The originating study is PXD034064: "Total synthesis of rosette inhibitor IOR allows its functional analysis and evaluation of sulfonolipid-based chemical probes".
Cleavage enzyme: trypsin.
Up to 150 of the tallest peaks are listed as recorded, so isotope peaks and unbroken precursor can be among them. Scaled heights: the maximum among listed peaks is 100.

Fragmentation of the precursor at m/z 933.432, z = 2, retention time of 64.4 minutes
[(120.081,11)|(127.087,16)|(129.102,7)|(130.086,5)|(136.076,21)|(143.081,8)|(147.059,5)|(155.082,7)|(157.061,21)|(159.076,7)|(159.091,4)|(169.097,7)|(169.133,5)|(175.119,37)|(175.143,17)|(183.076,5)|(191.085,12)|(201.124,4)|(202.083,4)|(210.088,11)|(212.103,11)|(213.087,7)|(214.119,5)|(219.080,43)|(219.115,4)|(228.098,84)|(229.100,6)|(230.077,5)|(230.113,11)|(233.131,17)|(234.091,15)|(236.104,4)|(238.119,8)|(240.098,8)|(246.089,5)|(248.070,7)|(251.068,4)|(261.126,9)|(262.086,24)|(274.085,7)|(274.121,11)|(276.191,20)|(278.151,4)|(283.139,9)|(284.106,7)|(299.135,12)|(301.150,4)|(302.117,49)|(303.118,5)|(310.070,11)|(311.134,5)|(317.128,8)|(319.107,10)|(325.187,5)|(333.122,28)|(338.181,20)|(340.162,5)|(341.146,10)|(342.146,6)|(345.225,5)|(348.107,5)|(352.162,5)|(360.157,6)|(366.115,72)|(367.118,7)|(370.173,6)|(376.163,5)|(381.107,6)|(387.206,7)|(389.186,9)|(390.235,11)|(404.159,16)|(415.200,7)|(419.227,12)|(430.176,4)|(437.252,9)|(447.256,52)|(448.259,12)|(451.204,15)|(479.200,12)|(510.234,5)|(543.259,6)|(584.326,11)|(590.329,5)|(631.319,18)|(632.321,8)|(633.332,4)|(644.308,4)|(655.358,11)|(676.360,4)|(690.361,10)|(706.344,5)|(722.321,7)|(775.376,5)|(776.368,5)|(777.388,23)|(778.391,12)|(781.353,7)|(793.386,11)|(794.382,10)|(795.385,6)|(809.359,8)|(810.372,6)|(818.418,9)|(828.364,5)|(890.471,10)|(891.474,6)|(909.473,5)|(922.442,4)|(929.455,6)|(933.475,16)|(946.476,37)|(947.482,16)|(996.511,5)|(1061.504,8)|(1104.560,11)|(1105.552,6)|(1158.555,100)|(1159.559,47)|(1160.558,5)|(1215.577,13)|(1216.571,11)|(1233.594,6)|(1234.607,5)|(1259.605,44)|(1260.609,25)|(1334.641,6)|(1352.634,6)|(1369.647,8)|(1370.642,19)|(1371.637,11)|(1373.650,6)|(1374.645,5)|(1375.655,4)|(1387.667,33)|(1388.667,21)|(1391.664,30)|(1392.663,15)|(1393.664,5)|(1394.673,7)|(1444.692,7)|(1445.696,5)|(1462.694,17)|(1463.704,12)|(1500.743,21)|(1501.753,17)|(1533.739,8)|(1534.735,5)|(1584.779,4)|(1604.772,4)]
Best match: M(ox)AM(ox)IQTPDQYAFVYR
Est. probability: 0.99
PTMs: oxidation on M1 and oxidation on M3
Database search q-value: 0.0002
From protein: protein-tyrosine-phosphatase (PTSG_13149, F2USN3)
Location: 3995-4009
Species: Salpingoeca rosetta
Neutral mass: 1864.849 Da
Peak labels: imm. F (120.08), imm. Y (136.08), b2-CH4SO (155.08), y1 (175.12), a2 (191.09), b2 (219.08), b3-CH4SO (302.12), b3-CH4SO M+1 (303.12), y2 (338.18), internal PDQ (341.15), b3-H2O (348.11), b3 (366.12), b3 M+1 (367.12), internal M(ox)IQ (389.19), b4-CH4SO (415.20), y3 (437.25), a4 (451.20), b4 (479.20), internal QYAF (510.23), b5-CH4SO (543.26), b6-CH4SO (644.31), y5 (655.36), y6 (818.42), y7-NH3 (929.46), y7 (946.48), y7 M+1 (947.48), y8 (1061.50), y9 (1158.56), y9 M+1 (1159.56), y9 M+2 (1160.56), y10 (1259.61), y10 M+1 (1260.61), y11-H2O (1369.65), y11-NH3 (1370.64), y11-NH3 M+1 (1371.64), y11 (1387.67), y11 M+1 (1388.67), y12 (1500.74), y12 M+1 (1501.75)